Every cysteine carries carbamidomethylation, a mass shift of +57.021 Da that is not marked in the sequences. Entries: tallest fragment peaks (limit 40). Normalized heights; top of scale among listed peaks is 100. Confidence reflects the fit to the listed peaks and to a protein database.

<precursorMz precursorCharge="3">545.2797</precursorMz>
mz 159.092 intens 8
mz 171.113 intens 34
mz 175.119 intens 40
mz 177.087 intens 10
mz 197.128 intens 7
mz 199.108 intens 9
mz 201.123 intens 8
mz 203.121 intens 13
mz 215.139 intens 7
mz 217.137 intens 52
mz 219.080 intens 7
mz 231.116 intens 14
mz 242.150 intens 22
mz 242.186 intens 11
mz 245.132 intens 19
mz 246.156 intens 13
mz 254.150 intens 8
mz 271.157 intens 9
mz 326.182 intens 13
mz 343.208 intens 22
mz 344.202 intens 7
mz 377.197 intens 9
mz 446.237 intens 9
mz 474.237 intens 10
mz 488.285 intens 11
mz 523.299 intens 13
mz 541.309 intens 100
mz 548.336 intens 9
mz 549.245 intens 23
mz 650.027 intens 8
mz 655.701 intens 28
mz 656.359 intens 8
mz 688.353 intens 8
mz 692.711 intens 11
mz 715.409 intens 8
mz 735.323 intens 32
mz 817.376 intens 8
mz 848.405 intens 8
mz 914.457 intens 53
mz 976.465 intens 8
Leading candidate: ALM[Oxidation]AAVDEYIPTPAR
Est. probability: 0.90
PTMs: oxidation on M3
Chemical formula: C72H116N18O23S
Mass error: -0.5 ppm
Backbone bonds with an ion: 6 of 14
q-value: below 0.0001
From protein: Elongation factor Tu (tuf1, Q5LMR5)
Observed mass: 1632.817 Da
Identified fragments: 175.119 = y1 +R; 246.156 = y2 +A; 343.208 = y3 +P; 541.309 = y5 +PT; 271.157 = y5^2+; 474.237 = b5; 817.376 = b8 +VDE; 326.182 = y3-NH3; 523.299 = y5-H2O; 242.150 = int. AAV

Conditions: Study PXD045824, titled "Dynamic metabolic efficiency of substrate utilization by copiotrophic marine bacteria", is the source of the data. Species in the dataset: Alteromonas macleodii and Ruegeria pomeroyi DSS-3. Digestion of the proteins employed trypsin. The instrument used was Orbitrap Fusion.